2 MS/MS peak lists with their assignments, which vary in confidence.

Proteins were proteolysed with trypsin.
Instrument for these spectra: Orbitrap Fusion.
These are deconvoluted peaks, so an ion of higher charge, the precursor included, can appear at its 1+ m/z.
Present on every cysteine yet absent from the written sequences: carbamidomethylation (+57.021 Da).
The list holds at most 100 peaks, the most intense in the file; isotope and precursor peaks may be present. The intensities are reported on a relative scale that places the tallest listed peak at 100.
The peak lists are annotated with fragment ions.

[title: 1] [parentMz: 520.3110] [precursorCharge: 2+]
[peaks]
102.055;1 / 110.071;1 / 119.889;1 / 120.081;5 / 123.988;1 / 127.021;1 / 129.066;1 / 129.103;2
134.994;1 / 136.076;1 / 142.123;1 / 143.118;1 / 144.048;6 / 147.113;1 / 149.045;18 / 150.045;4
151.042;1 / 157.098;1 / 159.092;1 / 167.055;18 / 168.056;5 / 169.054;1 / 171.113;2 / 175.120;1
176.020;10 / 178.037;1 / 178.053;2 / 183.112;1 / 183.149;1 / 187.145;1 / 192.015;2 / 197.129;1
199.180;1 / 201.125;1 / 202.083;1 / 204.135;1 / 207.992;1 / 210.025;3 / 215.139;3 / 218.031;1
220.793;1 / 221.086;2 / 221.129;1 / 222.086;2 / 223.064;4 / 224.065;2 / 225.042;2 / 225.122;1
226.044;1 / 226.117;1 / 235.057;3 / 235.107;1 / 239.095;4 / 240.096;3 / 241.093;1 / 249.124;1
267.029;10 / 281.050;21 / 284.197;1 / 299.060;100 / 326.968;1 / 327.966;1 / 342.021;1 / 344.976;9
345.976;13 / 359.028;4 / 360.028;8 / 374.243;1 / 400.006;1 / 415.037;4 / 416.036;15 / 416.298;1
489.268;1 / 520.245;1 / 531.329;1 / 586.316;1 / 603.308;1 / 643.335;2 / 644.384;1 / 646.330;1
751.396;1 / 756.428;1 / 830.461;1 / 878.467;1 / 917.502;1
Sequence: no peptide assigned

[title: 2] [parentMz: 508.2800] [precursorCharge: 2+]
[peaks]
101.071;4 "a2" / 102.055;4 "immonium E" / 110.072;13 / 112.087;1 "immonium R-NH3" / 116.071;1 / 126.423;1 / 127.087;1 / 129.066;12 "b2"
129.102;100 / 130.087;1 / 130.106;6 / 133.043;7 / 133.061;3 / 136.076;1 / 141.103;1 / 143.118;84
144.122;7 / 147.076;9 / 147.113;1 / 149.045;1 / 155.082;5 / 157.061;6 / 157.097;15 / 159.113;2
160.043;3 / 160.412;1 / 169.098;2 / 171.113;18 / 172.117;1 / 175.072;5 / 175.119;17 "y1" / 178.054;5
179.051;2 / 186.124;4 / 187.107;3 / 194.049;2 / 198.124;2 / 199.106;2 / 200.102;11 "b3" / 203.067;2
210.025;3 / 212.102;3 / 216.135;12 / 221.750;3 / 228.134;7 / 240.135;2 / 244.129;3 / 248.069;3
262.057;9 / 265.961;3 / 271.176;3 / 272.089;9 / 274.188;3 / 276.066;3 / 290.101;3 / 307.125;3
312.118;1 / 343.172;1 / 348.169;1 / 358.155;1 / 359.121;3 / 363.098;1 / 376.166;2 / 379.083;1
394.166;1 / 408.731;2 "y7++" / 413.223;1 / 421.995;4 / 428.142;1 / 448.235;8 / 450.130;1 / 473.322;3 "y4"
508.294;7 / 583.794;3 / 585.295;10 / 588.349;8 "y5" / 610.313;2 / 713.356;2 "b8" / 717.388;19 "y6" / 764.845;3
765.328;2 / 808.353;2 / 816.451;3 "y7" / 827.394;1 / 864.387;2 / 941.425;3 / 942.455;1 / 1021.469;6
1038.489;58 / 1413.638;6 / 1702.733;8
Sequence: AGAVEDAVKR - fairly confident
PTMs: none; Molecular formula: C42H74N14O15; Share of listed intensity explained: 14%